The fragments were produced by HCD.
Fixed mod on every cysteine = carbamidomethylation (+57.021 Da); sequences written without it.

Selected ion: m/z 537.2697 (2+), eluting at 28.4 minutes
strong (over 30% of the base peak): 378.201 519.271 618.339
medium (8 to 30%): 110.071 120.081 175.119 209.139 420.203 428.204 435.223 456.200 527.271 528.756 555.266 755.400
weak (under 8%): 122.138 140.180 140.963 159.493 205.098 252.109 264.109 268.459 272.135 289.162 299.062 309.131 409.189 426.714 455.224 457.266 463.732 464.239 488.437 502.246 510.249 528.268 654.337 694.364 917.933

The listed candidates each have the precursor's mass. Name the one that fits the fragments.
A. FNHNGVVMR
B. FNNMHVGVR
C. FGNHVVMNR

Answer: C
Ion types: b and y; matched: 2 for A, 2 for B and 13 for C.

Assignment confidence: 99%
Fragment annotation: 175.119 is y1 | 289.162 is y2 | 420.203 is y3 | 519.271 is y4 | 618.339 is y5 | 755.400 is y6 | 378.201 is y6++ | 435.223 is y7++ | 463.732 is y8++ | 205.098 is b2 | 456.200 is b4 | 555.266 is b5 | 654.337 is b6 | 272.135 is y2-NH3 | 502.246 is y4-NH3 | 426.714 is y7-NH3++ | 455.224 is y8-NH3++ | 428.204 is a4 | 527.271 is a5 | 528.268 is precursor-H2O++ | 528.756 is precursor-NH3++ | 252.109 is internal NH | 309.131 is internal GNH | 110.071 is H immonium | 120.081 is F immonium